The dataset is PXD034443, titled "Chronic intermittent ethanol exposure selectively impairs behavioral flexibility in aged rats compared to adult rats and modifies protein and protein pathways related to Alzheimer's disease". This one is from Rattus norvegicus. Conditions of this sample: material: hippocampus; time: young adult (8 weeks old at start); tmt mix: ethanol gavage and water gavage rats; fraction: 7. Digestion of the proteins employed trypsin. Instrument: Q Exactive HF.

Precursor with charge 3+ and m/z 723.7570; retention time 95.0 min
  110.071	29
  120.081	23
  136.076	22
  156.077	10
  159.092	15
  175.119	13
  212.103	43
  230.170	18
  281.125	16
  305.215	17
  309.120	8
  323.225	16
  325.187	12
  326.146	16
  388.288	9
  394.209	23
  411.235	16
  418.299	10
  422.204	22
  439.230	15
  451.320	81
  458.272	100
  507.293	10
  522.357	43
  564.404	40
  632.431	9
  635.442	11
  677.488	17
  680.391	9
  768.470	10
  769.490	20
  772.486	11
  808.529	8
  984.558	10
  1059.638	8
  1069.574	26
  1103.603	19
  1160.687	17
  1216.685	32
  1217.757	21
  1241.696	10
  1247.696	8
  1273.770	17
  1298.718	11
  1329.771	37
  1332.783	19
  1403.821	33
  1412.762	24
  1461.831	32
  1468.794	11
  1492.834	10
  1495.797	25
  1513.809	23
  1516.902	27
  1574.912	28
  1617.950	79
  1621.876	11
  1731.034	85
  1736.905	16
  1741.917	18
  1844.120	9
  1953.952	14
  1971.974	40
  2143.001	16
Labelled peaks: 175.119 (y1+), 212.103 (b3+), 305.215 (intact tag), 309.120 (b4-NH3+), 325.187 (internal PNI), 326.146 (b4+), 411.235 (a5+), 422.204 (b5-NH3+), 439.230 (b5+), 458.272 (y4+), 1217.757 (y8+), 1332.783 (y9+), 1403.821 (y10+), 1516.902 (y11+), 1617.950 (y12+), 1731.034 (y13+), 1844.120 (y14+)
Best candidate: GGPNIITLADIVK[+304.2071]DPVSR, almost certain, 99%
Calculated monoisotopic mass: 2168.2490 Da
Precursor error: +0.1 ppm
Explained intensity: 37%
Cleavages seen: 10 of 17
Observed mass: 2168.249 Da
Order taken from the database: G1-P3, I11-D14, P15-S17